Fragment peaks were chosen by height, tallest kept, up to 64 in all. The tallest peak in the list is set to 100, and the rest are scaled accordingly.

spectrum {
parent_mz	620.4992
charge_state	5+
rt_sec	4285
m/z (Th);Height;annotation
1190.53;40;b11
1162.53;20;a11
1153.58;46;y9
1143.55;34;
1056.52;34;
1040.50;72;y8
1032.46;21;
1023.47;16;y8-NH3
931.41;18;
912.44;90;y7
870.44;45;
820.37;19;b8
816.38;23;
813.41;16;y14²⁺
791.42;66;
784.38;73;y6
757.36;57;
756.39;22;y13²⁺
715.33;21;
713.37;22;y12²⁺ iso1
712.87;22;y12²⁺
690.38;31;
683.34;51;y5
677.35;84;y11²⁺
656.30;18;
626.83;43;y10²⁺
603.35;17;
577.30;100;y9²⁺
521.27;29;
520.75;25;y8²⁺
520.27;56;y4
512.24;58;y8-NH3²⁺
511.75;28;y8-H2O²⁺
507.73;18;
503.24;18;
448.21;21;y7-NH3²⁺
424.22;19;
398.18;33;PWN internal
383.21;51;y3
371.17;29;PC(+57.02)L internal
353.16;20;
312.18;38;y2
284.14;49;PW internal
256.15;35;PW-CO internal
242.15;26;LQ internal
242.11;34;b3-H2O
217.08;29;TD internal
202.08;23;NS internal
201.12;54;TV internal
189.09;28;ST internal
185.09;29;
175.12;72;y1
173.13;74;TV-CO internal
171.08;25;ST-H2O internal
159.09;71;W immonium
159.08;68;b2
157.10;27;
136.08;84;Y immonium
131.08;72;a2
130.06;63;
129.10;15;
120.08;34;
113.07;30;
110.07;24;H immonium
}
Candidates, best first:
- ASTDTMGRPC(+57.02)LPWNSATVLQQTYHAHR 0.99
PTMs: carbamidomethylation on C10 | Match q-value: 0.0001 | Protein match: Urokinase-type plasminogen activator (PLAU, P00749) | Observed mass: 3097.460 Da | Order taken from the database: A1-S2, T3-R8, P9-L11, P12-W13

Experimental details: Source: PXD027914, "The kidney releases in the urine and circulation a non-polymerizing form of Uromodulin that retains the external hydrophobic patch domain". The sample under study is from Homo sapiens. Conditions of this sample: material: urine; method: Orbitrap Exploris 480, FAIMS 3 compensation voltages, 180 min gradient. For digestion, trypsin was used. Spectra were acquired by HCD fragmentation.